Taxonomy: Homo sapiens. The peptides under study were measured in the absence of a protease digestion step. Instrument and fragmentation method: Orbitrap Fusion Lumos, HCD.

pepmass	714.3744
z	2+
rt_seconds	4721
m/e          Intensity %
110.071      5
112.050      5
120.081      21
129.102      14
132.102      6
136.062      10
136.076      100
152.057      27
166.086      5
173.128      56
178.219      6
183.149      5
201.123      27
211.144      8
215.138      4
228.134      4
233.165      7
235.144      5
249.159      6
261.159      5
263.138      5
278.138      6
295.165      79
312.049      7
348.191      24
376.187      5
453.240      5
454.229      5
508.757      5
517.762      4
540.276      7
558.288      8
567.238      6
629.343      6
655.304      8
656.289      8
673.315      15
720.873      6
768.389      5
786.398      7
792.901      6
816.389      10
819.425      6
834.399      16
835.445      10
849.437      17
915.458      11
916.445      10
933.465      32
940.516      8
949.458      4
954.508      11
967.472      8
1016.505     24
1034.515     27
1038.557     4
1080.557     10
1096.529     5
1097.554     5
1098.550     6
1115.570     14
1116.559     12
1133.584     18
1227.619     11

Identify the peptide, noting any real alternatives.
SIFIDKDNTVYL
Estimated confidence: 0.99

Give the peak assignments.
immonium F (120.08); y1 (132.10); immonium Y (136.08); a2 (173.13); b2 (201.12); IF-CO internal (233.17); VY-CO internal (235.14); IF internal (261.16); VY internal (263.14); y2 (295.17); b3 (348.19); FID internal (376.19); b9-H2O(2+) (508.76); b9(2+) (517.76); b5-H2O (558.29); b7 (819.43); b8-H2O (915.46); b8-NH3 (916.45); b8 (933.47); y8-H2O (949.46); y8 (967.47); b9-H2O (1016.51); b9 (1034.52); y9 (1080.56); b10-H2O (1115.57); b10-NH3 (1116.56); b10 (1133.58); y10 (1227.62)

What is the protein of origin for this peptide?
Serum paraoxonase/lactonase 3 (PON3, Q15166), residues 117 to 128.

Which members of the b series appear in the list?
b2, b3, b7, b8, b9 and b10.

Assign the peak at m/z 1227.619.
m/z 1227.619 corresponds to y10, i.e. the last 10 residues (FIDKDNTVYL), charge 1+.